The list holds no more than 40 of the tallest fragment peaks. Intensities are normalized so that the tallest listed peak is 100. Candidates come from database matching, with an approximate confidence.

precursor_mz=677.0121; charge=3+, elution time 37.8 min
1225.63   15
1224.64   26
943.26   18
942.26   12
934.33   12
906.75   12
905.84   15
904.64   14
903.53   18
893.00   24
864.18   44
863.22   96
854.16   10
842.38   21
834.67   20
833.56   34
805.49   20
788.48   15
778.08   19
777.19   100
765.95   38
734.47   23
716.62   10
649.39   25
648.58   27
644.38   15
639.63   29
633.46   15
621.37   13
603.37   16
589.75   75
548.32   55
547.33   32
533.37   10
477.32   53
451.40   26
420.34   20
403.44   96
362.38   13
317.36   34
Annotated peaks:
  317.36 y5++
  362.38 b1
  403.44 y7++
  477.32 y4 or b2
  603.37 b4-H2O
  621.37 b4
  633.46 y5
  639.63 y11-H2O++
  648.58 y11++
  734.47 b5
  777.19 y14++ or b12++
  788.48 y7-NH3
  805.49 y7
  833.56 b6
  1224.64 b9
  1225.63 b9 iso1
Putative peptide: (itraq8)-GDGSIVYLDGDRTNSR 99%
Mods: an iTRAQ 8-plex tag on the N-terminus | Formula: C77[13C]7H137N26[15N]O31 | Theoretical neutral mass: 2028.0179 Da | Mass error: -1.7 ppm | Bonds covered: 6 of 15 | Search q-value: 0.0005 | Source protein: Deubiquitinating protein VCPIP1 (Vcpip1, Q8CF97) | Measured neutral mass: 2028.014 Da

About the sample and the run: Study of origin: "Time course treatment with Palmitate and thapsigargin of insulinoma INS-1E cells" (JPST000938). The analysed material came from Rattus rattus. Recorded for this sample: material: INS-1E insulinoma cells; strain: INS-1E. The peptides result from digestion with trypsin. Fragmentation: CID; instrument: LTQ Orbitrap Velos. Fragment m/z values are accurate only to about 0.5.